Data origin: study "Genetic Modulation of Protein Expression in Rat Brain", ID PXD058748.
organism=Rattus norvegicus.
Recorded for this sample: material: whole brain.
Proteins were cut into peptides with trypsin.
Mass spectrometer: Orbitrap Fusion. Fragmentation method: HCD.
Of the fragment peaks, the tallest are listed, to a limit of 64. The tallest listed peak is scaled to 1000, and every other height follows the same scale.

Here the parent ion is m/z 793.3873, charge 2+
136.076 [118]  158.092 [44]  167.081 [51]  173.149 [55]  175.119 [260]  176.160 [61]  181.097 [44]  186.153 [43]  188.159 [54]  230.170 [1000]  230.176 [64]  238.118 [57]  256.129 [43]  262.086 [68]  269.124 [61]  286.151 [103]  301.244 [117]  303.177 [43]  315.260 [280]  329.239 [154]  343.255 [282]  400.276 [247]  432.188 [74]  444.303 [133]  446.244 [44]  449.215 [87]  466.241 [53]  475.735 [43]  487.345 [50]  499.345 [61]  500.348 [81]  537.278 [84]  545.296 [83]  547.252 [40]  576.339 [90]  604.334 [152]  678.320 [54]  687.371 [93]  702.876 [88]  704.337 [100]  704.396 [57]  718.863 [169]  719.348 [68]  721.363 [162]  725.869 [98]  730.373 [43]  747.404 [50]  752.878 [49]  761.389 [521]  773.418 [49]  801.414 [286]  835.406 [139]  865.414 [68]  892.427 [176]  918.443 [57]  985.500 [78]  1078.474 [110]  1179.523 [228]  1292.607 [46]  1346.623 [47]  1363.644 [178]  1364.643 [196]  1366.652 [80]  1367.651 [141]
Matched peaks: 175.119: y1 +R, 303.177: y2 +Q, 466.241: y3 +Y, 537.278: y4 +A, 721.363: y6 +PS, 835.406: y7 +N, 343.255: b1 +(+229.16)-I, 444.303: b2 +T, 604.334: b3 +C(+57.02), 865.414: b5 +M(+15.99)N, 158.092: y1-NH3, 286.151: y2-NH3, 449.215: y3-NH3, 704.337: y6-NH3, 918.443: y8-CH4SO, 1078.474: y9-CH4SO, 1179.523: y10-CH4SO, 687.371: b4-CH4SO, 801.414: b5-CH4SO, 985.500: b7-CH4SO, 315.260: a1, 576.339: a3, 761.389: precursor-CH4SO²⁺, 238.118: int PSA-H2O, 256.129: int PSA, 547.252: int PSAYQ, 136.076: Imm-Y, 230.170: whole tag
Candidate peptides:
  (+229.16)-ITC(+57.02)M(+15.99)NPSAYQR (0.99)
Modifications: a TMT 6/10/11-plex tag on the N-terminus, carbamidomethylation on C3 and oxidation on M4
Chemical formula: C63[13C]4H109N18[15N]O21S2
Calculated monoisotopic mass: 1584.7591 Da
Share of listed intensity explained: 61%
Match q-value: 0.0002
Neutral mass: 1584.760 Da